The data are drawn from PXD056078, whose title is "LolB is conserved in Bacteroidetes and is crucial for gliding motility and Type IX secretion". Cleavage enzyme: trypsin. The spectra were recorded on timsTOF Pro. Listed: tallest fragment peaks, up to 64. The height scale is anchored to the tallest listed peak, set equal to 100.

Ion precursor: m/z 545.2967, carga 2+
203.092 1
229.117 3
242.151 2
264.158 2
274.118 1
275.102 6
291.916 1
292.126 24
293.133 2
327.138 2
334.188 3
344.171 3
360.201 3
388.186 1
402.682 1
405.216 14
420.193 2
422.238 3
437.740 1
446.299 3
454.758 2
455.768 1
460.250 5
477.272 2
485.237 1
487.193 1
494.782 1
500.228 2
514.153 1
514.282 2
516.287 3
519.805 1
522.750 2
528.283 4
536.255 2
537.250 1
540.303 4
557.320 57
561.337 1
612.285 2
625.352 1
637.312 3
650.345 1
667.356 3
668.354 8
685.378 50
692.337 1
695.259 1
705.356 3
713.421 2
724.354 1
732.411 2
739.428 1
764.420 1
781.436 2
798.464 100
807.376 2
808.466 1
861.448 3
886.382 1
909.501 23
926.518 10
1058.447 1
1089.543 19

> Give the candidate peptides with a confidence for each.
- YQIQPVWR (0.99)

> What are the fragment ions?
[(242.151, "internal-QI"), (274.118, "b2-H2O"), (275.102, "b2-NH3"), (292.126, "b2"), (344.171, "y2-NH3"), (388.186, "b3-NH3"), (405.216, "b3"), (540.303, "y4-NH3"), (557.320, "y4"), (668.354, "y5-NH3"), (685.378, "y5"), (781.436, "y6-NH3"), (798.464, "y6"), (909.501, "y7-NH3"), (926.518, "y7")]

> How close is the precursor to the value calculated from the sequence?
The calculated m/z equals 545.2956; accordingly, the error equals +2.0 ppm.

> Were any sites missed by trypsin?
No.

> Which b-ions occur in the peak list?
b2 and b3.

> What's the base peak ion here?
m/z 798.464 is y6: the last 6 residues (IQPVWR), charge 1+.